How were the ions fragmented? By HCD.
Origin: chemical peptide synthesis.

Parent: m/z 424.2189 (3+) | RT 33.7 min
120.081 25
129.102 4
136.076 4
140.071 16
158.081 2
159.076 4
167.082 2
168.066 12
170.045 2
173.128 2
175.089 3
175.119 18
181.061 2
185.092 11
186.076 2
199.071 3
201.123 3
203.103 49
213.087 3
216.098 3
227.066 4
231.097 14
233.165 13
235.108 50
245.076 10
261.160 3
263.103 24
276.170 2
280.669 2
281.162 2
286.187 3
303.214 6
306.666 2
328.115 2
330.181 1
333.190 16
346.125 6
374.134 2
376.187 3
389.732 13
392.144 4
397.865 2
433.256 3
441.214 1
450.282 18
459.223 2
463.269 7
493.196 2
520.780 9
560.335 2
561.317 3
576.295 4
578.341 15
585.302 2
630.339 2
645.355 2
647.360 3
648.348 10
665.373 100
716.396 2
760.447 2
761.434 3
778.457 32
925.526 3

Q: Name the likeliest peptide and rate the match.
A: TEDFISQFKR (confidence 99%)

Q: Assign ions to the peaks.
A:
120.081  F immonium
173.128  IS-CO internal
175.119  y1
201.123  IS internal
203.103  a2
213.087  b2-H2O
216.098  SQ internal
227.066  ED-H2O internal
231.097  b2
233.165  FI-CO internal
235.108  DF-CO internal
245.076  ED internal
261.160  FI internal
263.103  DF internal
276.170  FK internal
281.162  y4-NH3++
286.187  y2-NH3
303.214  y2
328.115  b3-H2O
333.190  y5++
346.125  b3
374.134  EDF-H2O internal
376.187  DFI internal
389.732  y6++
392.144  EDF internal
433.256  y3-NH3
450.282  y3
463.269  y7++
493.196  b4
520.780  y8++
561.317  y4-NH3
576.295  y9-H2O++
578.341  y4
585.302  y9++
647.360  y5-H2O
648.348  y5-NH3
665.373  y5
760.447  y6-H2O
761.434  y6-NH3
778.457  y6
925.526  y7

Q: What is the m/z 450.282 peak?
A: Identity of m/z 450.282: y3 - the last 3 residues (FKR), charge 1+.

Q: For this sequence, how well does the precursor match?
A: The deviation from the calculated m/z of 424.2191 is -0.4 ppm.

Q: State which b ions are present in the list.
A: b2, b3 and b4.

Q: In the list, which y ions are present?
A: y1, y2, y3, y4, y5, y6, y7, y8 and y9.